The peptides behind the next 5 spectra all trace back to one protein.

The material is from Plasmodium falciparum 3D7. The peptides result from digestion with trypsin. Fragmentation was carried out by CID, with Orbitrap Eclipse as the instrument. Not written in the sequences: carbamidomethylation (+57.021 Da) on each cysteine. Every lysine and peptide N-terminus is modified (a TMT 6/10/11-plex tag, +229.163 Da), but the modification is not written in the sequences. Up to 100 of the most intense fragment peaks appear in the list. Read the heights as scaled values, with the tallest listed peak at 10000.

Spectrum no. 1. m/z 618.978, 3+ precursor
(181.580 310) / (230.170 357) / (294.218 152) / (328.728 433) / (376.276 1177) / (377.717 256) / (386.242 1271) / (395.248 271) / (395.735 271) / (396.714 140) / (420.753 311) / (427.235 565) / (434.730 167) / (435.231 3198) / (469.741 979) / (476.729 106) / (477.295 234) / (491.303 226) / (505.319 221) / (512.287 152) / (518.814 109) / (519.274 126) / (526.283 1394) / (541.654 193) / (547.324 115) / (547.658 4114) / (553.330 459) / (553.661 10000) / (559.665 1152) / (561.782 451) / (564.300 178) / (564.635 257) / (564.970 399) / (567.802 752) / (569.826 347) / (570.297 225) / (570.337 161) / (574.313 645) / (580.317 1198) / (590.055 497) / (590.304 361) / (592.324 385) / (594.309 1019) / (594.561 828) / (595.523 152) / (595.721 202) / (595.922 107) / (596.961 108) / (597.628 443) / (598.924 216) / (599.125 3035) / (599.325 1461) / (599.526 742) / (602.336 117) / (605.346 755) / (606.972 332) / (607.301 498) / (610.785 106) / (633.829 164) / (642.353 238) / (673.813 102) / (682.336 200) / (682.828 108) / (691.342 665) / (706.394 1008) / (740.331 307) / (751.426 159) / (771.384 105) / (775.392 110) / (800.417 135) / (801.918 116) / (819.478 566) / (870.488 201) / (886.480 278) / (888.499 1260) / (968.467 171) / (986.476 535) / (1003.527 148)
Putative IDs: {"KS[Phospho]DS[Phospho]LTNDK": "99%"}
Peak labels: b3++ = 435.231, b5-H3PO4++ = 526.283, b3-H3PO4++ = 386.242, y6-H3PO4 = 888.499, y1 = 376.276, y4 = 706.394, b4-H3PO4++ = 469.741, y3 = 605.346, b8-H3PO4++ = 691.342, y5 = 819.478, y6 = 986.476, b2-H3PO4++ = 328.728, whole tag = 230.170, b8++ = 740.331, b2++ = 377.717, y2 = 491.303, y6-H2O = 968.467, b7-H3PO4++ = 633.829, b1++ = 294.218, y7-H3PO4 = 1003.527, b7-H2O++ = 673.813

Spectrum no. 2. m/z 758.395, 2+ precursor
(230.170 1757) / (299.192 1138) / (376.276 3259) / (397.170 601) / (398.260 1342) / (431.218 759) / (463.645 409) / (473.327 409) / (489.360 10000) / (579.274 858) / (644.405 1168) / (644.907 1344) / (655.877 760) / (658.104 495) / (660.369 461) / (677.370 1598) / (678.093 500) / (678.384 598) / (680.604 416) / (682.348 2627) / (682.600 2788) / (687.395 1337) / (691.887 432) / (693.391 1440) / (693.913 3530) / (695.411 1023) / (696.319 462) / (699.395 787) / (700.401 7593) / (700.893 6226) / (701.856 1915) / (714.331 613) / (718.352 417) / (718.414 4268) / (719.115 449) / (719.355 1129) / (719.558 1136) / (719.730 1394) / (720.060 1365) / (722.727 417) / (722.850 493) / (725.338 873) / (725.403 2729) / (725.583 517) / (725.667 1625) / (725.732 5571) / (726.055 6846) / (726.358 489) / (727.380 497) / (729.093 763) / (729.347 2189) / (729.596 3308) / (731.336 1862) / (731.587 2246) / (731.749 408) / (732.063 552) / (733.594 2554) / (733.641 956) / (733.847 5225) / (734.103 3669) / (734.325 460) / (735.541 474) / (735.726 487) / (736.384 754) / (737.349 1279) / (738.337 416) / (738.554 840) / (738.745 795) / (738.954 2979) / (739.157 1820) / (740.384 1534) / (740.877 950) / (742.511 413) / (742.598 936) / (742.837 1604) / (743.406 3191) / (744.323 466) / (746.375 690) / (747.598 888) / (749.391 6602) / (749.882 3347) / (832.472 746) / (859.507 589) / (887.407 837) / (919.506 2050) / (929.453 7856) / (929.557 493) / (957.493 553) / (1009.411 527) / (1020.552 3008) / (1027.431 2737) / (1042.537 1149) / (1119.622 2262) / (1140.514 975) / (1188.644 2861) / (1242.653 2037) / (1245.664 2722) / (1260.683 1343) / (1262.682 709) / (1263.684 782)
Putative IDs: {"S[Phospho]VTSNNDIK": "99%"}
Peak labels: y2 = 489.360, b7-H3PO4 = 929.453, prec-H2O++ = 749.391, prec-NH3++ = 749.882, y1 = 376.276, y7 = 1020.552, b7 = 1027.431, y8 = 1119.622, y6 = 919.506, whole tag = 230.170, b2-H3PO4 = 398.260, b8-H3PO4 = 1042.537, b8 = 1140.514, b3-H2O = 579.274, y5 = 832.472, b1 = 397.170, b7-H2O = 1009.411

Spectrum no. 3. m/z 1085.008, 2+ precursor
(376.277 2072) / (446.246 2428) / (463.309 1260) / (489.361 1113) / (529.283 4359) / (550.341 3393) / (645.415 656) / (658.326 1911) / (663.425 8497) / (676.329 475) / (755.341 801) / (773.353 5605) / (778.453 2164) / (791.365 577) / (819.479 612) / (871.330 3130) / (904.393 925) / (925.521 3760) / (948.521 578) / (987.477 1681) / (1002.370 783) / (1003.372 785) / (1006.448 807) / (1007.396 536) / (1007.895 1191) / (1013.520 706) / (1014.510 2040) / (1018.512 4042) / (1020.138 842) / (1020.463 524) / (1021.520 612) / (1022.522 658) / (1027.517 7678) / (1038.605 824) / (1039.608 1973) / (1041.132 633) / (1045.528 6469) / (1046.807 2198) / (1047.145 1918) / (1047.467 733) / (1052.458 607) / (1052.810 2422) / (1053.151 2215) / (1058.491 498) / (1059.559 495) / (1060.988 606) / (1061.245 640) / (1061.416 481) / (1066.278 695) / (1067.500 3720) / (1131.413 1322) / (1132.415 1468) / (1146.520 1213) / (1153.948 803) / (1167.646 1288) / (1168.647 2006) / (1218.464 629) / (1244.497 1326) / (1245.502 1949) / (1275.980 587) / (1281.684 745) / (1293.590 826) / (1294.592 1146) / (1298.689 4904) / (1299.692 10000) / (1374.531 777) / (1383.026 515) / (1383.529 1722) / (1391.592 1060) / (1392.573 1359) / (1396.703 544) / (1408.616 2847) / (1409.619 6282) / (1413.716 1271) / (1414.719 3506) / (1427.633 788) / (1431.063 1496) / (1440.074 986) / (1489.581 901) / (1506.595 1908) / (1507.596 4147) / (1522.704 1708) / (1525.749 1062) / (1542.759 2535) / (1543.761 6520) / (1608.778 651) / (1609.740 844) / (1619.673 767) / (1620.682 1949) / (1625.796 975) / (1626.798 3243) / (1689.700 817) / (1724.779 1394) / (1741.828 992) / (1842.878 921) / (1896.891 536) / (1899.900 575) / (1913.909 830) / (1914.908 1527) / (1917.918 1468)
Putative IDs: {"TDT[Phospho]EDMEIFDISSK": "98%"}
Peak labels: y4 = 663.425, b5-H3PO4 = 773.353, y9 = 1298.689, b3-H3PO4 = 529.283, y6 = 925.521, y3 = 550.341, b5 = 871.330, b10-H3PO4 = 1408.616, y11 = 1542.759, b2 = 446.246, y5 = 778.453, y1 = 376.277, b8 13C = 1245.502, b4-H3PO4 = 658.326, b10 = 1506.595, b7 13C = 1132.415, b8 = 1244.497, b7 = 1131.413, y8 = 1167.646, y10 = 1413.716, y2 = 463.309, b8-H3PO4 = 1146.520, b9-H3PO4 13C = 1294.592, y12-H3PO4 = 1625.796, b6-H3PO4 = 904.393, b9-H3PO4 = 1293.590, y7 = 1038.605, b6 13C = 1003.372, b6 = 1002.370, b11 = 1619.673, y4-H2O = 645.415

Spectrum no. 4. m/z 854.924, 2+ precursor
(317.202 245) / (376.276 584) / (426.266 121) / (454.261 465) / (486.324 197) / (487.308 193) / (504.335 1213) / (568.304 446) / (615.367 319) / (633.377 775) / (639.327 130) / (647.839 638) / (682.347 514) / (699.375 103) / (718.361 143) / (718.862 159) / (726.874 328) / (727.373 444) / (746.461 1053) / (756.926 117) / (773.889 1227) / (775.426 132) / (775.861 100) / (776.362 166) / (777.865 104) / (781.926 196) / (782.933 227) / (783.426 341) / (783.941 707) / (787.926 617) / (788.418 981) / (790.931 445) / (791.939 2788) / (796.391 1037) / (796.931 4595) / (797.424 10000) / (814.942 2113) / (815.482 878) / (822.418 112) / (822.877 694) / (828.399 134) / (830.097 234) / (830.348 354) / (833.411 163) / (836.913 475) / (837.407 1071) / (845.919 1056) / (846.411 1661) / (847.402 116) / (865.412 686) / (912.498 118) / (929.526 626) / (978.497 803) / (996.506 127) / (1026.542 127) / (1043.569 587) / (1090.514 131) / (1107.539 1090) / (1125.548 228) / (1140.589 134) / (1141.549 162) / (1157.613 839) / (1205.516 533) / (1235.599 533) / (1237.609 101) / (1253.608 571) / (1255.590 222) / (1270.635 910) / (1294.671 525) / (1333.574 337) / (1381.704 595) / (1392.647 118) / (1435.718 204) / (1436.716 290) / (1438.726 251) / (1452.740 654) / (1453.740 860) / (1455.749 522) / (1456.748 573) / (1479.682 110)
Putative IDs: {"SHNNNS[Phospho]IEQK": "99%"}
Peak labels: prec-NH3++ = 846.411, y2 = 504.335, b8-H3PO4 = 1107.539, prec-H2O++ = 845.919, y4 = 746.461, b5 = 796.391, y5-H3PO4 = 815.482, y8-H3PO4 = 1157.613, b7-H3PO4 = 978.497, y3 = 633.377, b6-H3PO4 = 865.412, y9-H3PO4++ = 647.839, y6-H3PO4 = 929.526, y7-H3PO4 = 1043.569, y1 = 376.276, b8 = 1205.516, b9-H3PO4 = 1235.599, y9-H3PO4 = 1294.671, b4 = 682.347, b2 = 454.261, b3 = 568.304, b9 = 1333.574, y3-H2O = 615.367, b1 = 317.202, y8 = 1255.590, y2-H2O = 486.324, y2-NH3 = 487.308, y7 = 1141.549, a2 = 426.266, y9 = 1392.647

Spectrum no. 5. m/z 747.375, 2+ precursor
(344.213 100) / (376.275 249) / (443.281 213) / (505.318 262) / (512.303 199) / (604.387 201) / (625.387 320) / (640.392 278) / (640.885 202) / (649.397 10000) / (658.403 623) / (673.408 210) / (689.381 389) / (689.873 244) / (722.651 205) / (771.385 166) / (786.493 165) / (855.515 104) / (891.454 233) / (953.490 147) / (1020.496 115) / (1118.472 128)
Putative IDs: {"NVS[Phospho]LS[Phospho]VEK": "99%"}
Peak labels: b4-H3PO4 = 625.387, y2 = 505.318, y1 = 376.275, b6-H3PO4 = 891.454, b2 = 443.281, y4-H3PO4 = 673.408, y3 = 604.387, b3-H3PO4 = 512.303, y4 = 771.385, y5-H3PO4 = 786.493, y6-H3PO4 = 953.490, b7 = 1118.472, b7-H3PO4 = 1020.496, b1 = 344.213

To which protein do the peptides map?
VPS13 domain-containing protein, putative (PF3D7_1346400, C0H5H6).